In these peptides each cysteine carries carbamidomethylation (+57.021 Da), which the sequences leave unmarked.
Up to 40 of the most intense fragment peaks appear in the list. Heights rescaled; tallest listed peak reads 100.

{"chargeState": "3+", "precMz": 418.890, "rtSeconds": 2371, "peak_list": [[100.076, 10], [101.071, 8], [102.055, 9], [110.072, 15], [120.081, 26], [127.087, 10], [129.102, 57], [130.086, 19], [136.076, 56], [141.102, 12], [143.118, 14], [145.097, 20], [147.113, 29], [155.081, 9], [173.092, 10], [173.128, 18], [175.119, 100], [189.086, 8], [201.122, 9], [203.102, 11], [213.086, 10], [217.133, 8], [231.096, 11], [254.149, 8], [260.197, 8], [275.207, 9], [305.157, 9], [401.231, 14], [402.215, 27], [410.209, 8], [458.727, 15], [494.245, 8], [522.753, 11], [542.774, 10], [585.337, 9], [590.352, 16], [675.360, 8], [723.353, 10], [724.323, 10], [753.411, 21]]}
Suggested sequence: ATETVYSEVKK, firm
Mods: none
Calculated mass: 1253.6503 Da
Bond coverage: 5 of 10
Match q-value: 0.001
Observed mass: 1253.648 Da
Residues the ladder does not order: A1-T2, E3-V5, S7-V9
Labelled peaks: 147.113 y1 | 275.207 y2 | 590.352 y5 | 753.411 y6 | 173.092 b2 | 129.102 y1-H2O | 130.086 y1-NH3 | 155.081 b2-H2O | 145.097 a2 | 102.055 imm. E | 136.076 imm. Y

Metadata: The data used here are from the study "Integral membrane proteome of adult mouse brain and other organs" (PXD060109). The biological material was derived from Mus musculus. The sample: genotype: wild type; material: lung; extract: integral membrane fraction (carbonate-extracted); time: adult. Proteins were proteolysed with trypsin.